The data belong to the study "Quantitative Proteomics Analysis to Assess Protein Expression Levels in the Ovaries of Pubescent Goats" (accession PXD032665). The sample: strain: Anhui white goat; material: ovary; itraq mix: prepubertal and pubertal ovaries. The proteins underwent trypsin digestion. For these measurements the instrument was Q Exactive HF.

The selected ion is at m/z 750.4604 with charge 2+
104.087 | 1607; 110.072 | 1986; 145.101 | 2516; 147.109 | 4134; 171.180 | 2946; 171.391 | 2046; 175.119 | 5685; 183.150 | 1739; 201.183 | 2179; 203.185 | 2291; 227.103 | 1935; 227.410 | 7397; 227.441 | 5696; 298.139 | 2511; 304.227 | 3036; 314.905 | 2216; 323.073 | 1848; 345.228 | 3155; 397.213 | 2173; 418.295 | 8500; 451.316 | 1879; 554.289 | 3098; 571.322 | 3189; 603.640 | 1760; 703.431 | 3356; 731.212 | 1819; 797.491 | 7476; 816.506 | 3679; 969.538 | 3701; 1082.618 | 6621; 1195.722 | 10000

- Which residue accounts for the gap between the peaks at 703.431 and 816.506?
  The two peaks differ by 113.075; this matches leucine or isoleucine (L/I), residue mass 113.084.

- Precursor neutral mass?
  1498.906 Da, found by subtracting 1.00728 from the m/z and multiplying the difference by 2.

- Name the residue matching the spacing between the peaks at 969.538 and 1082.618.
  Between the peaks lies a gap of 113.080, matching leucine or isoleucine (L/I), for which the residue mass is 113.084.

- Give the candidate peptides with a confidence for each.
  1. (itraq8)-LLGDLLPEAVR | very strong, 99%

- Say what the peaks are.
  y1 at 175.119; internal PE at 227.103; internal PEA at 298.139; y3 at 345.228; b1 at 418.295; y5-NH3 at 554.289; y5 at 571.322; b4 at 703.431; y7 at 797.491; b5 at 816.506; y9 at 969.538; y10 at 1082.618

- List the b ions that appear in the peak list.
  b1, b4 and b5.

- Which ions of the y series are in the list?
  y1, y3, y5, y7, y9 and y10.

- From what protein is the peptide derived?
  Interferon regulatory factor 2 binding protein like (IRF2BPL, A0A452E5Y3), residues 450 to 460 (not unique: other genes encoding it, 1).

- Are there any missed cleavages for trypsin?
  No missed sites.